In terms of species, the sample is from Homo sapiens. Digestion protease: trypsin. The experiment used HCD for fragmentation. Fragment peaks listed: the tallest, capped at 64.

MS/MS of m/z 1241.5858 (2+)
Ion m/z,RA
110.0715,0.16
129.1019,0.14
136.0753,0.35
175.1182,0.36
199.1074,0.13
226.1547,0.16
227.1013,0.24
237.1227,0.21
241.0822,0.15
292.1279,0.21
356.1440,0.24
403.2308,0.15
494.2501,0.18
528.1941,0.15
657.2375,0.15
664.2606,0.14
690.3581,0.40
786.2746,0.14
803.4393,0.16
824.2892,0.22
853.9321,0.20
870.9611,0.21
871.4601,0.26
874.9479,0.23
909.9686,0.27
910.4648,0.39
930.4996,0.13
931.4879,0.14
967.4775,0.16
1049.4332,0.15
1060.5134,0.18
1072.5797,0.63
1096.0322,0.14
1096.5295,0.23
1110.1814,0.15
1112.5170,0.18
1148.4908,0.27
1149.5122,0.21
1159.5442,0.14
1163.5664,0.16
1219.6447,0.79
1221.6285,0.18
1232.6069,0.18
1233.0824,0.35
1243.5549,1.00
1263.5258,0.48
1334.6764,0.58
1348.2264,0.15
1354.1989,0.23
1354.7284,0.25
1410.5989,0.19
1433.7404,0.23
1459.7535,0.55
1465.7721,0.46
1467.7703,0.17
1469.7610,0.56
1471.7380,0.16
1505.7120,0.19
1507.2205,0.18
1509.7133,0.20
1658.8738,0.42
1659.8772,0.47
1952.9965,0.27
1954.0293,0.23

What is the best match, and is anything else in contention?
AGYAGEDC[Carbamidomethyl]PKVDFPTAIGMVVER
ID confidence: confident

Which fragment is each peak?
1219.6447 (y11) | 1072.5797 (y10) | 1334.6764 (y12) | 1263.5258 (b12) | 1659.8772 (y15 isotope) | 1658.8738 (y15) | 690.3581 (y6) | 910.4648 (y16(2+) isotope) | 175.1182 (y1) | 1233.0824 (prec-NH3(2+)) | 136.0753 (Imm-Y) | 1148.4908 (b11) | 909.9686 (y16(2+)) | 1433.7404 (y13) | 1096.5295 (y20(2+) isotope) | 824.2892 (b8) | 292.1279 (b3) | 1410.5989 (b13) | 1060.5134 (y19(2+)) | 226.1547 (internal PK) | 803.4393 (y7) | 967.4775 (y17(2+)) | 403.2308 (y3) | 1049.4332 (b10) | 1096.0322 (y20(2+)) | 664.2606 (b7) | 199.1074 (internal PT)

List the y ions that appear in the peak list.
y1, y3, y6, y7, y10, y11, y12, y13, y15, y16, y17, y19 and y20.

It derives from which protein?
Actin-like protein 6A (ACTL6A, O96019), residues 25 to 47.

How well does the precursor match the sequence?
The error is -3.9 ppm, given a calculated m/z of 1241.5907.